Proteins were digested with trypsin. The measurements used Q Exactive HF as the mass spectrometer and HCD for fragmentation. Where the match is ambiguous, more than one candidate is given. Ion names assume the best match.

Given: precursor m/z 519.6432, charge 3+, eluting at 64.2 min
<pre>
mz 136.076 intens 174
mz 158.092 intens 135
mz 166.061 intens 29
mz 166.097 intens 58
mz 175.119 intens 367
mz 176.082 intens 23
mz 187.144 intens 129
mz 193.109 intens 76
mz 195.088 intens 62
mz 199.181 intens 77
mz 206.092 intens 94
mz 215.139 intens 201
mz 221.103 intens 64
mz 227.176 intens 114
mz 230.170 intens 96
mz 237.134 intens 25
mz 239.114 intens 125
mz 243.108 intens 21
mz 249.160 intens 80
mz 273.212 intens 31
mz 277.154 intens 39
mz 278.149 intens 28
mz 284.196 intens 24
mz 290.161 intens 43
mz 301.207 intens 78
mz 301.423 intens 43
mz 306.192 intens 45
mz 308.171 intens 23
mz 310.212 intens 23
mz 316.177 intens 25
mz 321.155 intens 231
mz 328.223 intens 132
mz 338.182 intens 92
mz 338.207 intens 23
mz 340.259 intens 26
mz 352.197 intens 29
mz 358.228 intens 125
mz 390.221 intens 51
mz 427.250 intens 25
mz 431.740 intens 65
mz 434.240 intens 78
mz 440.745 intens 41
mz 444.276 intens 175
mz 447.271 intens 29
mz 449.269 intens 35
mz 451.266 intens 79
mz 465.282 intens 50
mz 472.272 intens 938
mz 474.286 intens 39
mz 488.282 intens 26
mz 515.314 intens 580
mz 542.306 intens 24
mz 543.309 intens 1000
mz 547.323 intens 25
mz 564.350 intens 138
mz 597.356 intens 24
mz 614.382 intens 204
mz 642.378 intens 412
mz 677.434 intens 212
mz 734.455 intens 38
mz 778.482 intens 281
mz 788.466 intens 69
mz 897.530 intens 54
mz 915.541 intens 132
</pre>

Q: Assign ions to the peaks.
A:
y1+ +R	175.119
y2+ +Y	338.182
y3+ +L	451.266
y4+ +L	564.350
y5+ +L	677.434
y6+ +T	778.482
y7+ +H	915.541
b1+ +(+229.16)-A	301.207
b2+ +G	358.228
b3+ +N	472.272
b4+ +A	543.309
b5+ +V	642.378
b6++ +H	390.221
b7++ +T	440.745
y1-NH3+	158.092
y2-NH3+	321.155
y3-NH3+	434.240
y4-NH3+	547.323
y7-H2O+	897.530
y7-H2O++	449.269
b7-H2O++	431.740
b8-H2O++	488.282
a1+	273.212
a3+	444.276
a4+	515.314
a5+	614.382
internal TL-CO	187.144
internal LL-CO	199.181
internal TL	215.139
internal HT-H2O	221.103
internal LL	227.176
internal VH	237.134
internal HT	239.114
internal GNA	243.108
internal LY-CO	249.160
internal LY	277.154
internal AVH	308.171
internal TLL-H2O	310.212
internal TLL	328.223
internal LLL	340.259
internal HTL	352.197
internal HTLL	465.282
Y immonium	136.076
cleaved tag	230.170

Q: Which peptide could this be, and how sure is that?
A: (+229.16)-AGNAVHTLLLYR
Probability correct: 0.99
Other candidates: none found

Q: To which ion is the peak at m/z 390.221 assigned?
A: Peak m/z 390.221 -> b6++: the first 6 residues (AGNAVH), charge 2+.

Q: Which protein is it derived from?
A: Palmitoyl thioesterase CPT1C (Cpt1c, Q8BGD5), residues 271 to 282.